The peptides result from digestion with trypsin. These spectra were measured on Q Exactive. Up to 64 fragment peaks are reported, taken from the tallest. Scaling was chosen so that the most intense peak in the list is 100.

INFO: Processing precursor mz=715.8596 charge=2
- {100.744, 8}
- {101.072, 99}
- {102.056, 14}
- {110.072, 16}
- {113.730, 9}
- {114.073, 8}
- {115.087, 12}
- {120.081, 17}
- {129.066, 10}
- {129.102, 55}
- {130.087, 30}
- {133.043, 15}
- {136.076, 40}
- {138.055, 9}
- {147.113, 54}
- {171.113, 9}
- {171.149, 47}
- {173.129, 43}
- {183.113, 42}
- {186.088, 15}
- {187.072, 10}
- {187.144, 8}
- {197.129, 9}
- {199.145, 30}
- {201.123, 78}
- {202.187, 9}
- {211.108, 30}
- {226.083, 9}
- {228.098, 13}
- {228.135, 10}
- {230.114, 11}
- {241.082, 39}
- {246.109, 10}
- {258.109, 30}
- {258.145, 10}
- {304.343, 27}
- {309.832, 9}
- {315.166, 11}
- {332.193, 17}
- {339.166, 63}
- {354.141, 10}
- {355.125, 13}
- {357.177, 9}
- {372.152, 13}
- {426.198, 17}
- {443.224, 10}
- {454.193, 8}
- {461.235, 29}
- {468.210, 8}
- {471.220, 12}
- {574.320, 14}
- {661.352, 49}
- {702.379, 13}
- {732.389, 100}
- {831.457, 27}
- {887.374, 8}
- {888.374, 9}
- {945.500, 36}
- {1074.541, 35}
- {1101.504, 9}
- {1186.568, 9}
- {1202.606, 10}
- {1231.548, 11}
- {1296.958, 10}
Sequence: EVQENVASLENAK
How sure: 0.99
Other possibilities: none found
Formula: C59H99N17O24; Calculated mass: 1429.7049 Da; Precursor error: -0.2 ppm; Explained intensity: 62%; Bond coverage: 10 of 12; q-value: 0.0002; Neutral mass: 1429.705 Da
Interpreted peaks: 147.113 y1 | 332.193 y3 | 461.235 y4 | 574.320 y5 | 661.352 y6 | 732.389 y7 | 831.457 y8 | 945.500 y9 | 1074.541 y10 | 1202.606 y11 | 357.177 b3 | 129.102 y1-H2O | 130.087 y1-NH3 | 315.166 y3-NH3 | 443.224 y4-H2O | 211.108 b2-H2O | 339.166 b3-H2O | 468.210 b4-H2O | 102.056 a1 | 201.123 a2 | 171.113 int. VA | 186.088 int. NA | 228.135 int. VQ | 230.114 int. QE-CO | 258.109 int. QE | 258.145 int. VAS | 354.141 int. QEN-H2O | 372.152 int. QEN | 471.220 int. VQEN | 101.072 immonium Q